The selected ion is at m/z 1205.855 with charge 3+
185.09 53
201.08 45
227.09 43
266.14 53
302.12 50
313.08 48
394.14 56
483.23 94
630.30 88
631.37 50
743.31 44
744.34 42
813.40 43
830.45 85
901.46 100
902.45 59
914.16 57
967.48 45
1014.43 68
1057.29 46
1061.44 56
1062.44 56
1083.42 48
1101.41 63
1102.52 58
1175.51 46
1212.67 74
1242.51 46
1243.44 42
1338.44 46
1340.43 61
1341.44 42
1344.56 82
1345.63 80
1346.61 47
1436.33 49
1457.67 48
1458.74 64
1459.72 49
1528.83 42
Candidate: no peptide assigned
Measured neutral mass: 3614.543 Da

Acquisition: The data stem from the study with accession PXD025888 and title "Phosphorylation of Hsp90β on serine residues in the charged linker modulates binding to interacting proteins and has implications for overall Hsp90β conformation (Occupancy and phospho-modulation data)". Organism of origin: Homo sapiens. Acquisition was done on Orbitrap Fusion. Fragments were measured at unit resolution, so match them within 0.5 m/z.